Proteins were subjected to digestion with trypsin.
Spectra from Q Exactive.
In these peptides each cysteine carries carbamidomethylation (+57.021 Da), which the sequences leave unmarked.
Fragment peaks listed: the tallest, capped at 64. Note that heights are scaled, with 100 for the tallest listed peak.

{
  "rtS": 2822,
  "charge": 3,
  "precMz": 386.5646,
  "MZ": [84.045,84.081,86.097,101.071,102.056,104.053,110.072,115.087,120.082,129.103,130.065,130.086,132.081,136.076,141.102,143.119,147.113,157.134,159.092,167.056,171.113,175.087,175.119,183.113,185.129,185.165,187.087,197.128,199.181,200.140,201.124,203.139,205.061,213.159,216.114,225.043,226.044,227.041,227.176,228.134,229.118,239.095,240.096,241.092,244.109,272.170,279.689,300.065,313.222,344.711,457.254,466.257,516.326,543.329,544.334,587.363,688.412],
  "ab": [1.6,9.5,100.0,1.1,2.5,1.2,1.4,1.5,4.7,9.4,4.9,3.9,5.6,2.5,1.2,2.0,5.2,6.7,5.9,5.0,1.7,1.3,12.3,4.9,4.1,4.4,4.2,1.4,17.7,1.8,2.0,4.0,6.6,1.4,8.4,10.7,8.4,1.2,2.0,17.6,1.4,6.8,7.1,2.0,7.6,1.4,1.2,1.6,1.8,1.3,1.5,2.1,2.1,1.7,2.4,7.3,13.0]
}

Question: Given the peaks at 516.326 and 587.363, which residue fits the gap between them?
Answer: The gap comes to 71.037. The residue that fits is alanine (A), residue mass 71.037.

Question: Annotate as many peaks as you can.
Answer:
mz,ion
175.119,y1
516.326,y4
587.363,y5
688.412,y6
344.711,y6^2
466.257,y8^2
227.176,b2
457.254,y8-18^2
199.181,a2
143.119,int. LG-28
171.113,int. LG
216.114,int. GW-28
244.109,int. GW
84.081,K-17 immonium
86.097,L/I immonium
159.092,W immonium

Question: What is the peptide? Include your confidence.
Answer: LLGWTANVKR - confident, 99%